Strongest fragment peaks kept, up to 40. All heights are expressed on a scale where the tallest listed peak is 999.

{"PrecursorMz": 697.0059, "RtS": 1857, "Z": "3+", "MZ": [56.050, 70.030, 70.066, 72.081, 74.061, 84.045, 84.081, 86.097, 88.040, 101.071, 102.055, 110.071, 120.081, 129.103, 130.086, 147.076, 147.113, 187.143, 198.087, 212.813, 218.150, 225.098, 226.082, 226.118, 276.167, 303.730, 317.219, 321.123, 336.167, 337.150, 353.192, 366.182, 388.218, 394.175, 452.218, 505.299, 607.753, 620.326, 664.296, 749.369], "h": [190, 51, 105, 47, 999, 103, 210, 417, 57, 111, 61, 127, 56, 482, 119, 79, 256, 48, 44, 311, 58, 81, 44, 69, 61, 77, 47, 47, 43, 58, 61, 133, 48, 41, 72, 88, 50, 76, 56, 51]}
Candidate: QNKPSKDELDNAEDTSGIK
Confidence: 90%
PTMs: none
Explained intensity: 70%
Cleavages seen: 5 of 18
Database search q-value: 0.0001
Protein match: RNA polymerase sigma factor SigA (sigA, A0A3F3GWJ7)
Observed mass: 2087.996 Da
Residues whose order the peaks leave open: Q1-A12, T15-S16, G17-I18
Fragment assignments: 74.061 (y1(2+)), 129.103 (y1-H2O), 86.097 (imm(L/I)), 147.113 (y1), 84.081 (imm(K-NH3)), 366.182 (y7-H2O(2+)), 130.086 (y1-NH3), 101.071 (a1), 70.066 (imm(P)), 84.045 (imm(E-H2O)), 505.299 (y5), 225.098 (b2-H2O), 620.326 (y6), 226.118 (b4-NH3(2+)), 102.055 (imm(E)), 353.192 (b3-H2O), 88.040 (imm(D)), 749.369 (y7), 317.219 (y3), 226.082 (b2-NH3)

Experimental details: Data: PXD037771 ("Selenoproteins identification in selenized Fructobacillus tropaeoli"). Organism of origin: Fructobacillus tropaeoli. Experimental condition: strain: CRL 2034; material: cell-free extract; medium: MRSf; time: 24 h growth; extract: size-exclusion chromatography selenium peak fraction, trypsin digest. The peptides come from proteins digested with trypsin. Spectra were recorded on Q Exactive HF using HCD fragmentation.